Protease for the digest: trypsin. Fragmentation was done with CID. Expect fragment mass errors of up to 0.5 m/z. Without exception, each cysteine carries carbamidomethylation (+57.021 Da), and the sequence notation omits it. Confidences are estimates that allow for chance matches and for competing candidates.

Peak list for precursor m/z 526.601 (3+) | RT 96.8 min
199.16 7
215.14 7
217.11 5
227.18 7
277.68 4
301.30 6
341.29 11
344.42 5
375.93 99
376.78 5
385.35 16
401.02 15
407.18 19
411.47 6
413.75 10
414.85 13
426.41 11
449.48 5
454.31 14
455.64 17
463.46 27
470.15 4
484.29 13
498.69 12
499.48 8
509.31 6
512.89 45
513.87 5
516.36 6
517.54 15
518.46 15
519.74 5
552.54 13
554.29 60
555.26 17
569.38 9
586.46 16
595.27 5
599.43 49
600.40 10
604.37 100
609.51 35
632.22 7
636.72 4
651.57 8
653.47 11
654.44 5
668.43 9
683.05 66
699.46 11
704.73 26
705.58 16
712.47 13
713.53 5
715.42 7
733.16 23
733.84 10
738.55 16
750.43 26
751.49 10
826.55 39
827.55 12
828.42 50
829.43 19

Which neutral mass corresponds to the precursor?
Result 1576.781 Da; calc: (m/z − 1.00728) × 3.

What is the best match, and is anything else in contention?
- IGWRDEAPVFMTR (confidence 99%)

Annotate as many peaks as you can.
- y3, 407.18
- y4, 554.29
- y4++, 277.68
- y5, 653.47
- y6, 750.43
- y6++, 375.93
- y7++, 411.47
- y12++, 733.16
- b7, 828.42
- b7++, 414.85
- b8++, 463.46
- b9++, 512.89
- b10++, 586.46
- b8-H2O++, 454.31
- y4 13C, 555.26
- y5 13C, 654.44
- y6 13C, 751.49
- b7 13C, 829.43

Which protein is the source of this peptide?
Uncharacterized protein (A0A8W8J9E9), residues 65 to 77.